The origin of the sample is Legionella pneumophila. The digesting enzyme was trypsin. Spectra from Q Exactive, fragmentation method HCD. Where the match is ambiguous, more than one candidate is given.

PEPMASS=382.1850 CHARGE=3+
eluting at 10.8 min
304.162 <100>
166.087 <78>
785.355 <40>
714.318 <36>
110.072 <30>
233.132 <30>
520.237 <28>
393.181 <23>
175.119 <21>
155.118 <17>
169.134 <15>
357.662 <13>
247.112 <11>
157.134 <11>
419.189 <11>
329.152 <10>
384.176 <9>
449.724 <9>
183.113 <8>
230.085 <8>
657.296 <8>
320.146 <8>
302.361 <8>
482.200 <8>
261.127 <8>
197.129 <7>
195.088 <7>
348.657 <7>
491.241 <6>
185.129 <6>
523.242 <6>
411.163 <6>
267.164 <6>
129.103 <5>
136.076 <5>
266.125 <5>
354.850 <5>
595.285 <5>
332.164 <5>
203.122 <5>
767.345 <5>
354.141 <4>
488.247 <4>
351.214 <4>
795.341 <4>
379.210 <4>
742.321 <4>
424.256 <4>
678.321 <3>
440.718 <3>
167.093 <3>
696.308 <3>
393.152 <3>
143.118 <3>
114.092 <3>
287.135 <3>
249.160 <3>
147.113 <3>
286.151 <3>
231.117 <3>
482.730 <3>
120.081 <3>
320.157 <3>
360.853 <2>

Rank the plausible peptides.
- VM(+15.99)IAGHTDER: 99%

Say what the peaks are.
110.072	immonium H
157.134	internal-IA-CO
167.093	internal-GH-CO
175.119	y1
183.113	b2-CH4SO
185.129	internal-IA
195.088	internal-GH
233.132	internal-M(+15.99)I-CO
247.112	b2
261.127	internal-M(+15.99)I
266.125	internal-AGH
286.151	y2-H2O
287.135	y2-NH3
304.162	y2
320.146	y5-H2O^2+
329.152	y5^2+
332.164	internal-M(+15.99)IA
348.657	y6-H2O^2+
354.141	internal-HTD
357.662	y6^2+
360.853	parent-CH4SO^3+
379.210	internal-IAGH
384.176	y7-H2O^2+
393.181	y7^2+
411.163	internal-GHTD
419.189	y3
424.256	b5-CH4SO
440.718	y8-H2O^2+
449.724	y8^2+
491.241	y9-CH4SO^2+
520.237	y4
523.242	y9^2+
657.296	y5
696.308	y6-H2O
714.318	y6
767.345	y7-H2O
785.355	y7

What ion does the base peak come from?
The signal at m/z 304.162 is annotated y2: the last 2 residues (ER), charge 1+.

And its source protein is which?
Peptidoglycan-associated lipoprotein (pal, P26493), residues 102 to 111.

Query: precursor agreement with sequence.
The calculated m/z is 382.1854, so the error is -0.9 ppm.

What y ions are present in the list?
y1, y2, y3, y4, y5, y6, y7, y8 and y9.